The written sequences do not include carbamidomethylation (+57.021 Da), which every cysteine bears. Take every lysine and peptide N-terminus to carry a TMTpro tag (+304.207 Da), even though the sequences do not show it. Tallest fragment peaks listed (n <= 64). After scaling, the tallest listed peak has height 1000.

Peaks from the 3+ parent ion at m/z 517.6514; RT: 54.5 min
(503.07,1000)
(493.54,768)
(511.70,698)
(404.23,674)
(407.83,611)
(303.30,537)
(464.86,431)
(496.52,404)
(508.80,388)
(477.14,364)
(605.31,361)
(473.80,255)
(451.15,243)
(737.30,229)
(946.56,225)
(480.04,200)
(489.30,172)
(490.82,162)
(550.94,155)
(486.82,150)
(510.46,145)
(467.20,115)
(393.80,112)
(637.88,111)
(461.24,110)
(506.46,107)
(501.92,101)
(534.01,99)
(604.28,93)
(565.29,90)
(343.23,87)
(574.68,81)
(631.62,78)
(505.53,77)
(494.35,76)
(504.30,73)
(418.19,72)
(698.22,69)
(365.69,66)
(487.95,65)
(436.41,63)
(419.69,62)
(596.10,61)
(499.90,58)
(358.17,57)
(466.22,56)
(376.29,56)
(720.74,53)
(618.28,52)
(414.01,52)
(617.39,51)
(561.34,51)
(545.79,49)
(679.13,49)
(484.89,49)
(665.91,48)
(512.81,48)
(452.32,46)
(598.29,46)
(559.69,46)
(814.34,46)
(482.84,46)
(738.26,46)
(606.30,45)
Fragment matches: 451.15 -> y1 +K; 605.31 -> y3 +PG; 303.30 -> y3++; 376.29 -> b1 +A; 489.30 -> b2 +L; 617.39 -> b3 +Q; 365.69 -> b4++ +L; 946.56 -> b6 +SE; 473.80 -> b6++; 550.94 -> b8++ +PG; 464.86 -> b6-H2O++; 461.24 -> a2; 511.70 -> prec-H2O+++; 452.32 -> y1 isotope; 606.30 -> y3 isotope
Top hit: ALQLSEPGK
Chance of being right: 0.98
Calculated mass: 1549.9325 Da
Error: -0.1 ppm
Matched intensity: 31%
Bonds covered: 6 of 8
Protein: Transmembrane protein 126A (TMEM126A, Q9H061)

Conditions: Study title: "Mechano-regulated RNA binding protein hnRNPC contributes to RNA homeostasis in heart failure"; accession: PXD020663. Material from Homo sapiens was analysed. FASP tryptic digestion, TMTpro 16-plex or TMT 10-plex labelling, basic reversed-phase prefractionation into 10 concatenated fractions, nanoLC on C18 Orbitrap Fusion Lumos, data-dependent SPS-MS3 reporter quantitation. Proteins were digested with trypsin. The instrument in this experiment was Orbitrap Fusion Lumos; ions were fragmented by CID. Fragment tolerance: 0.5 m/z.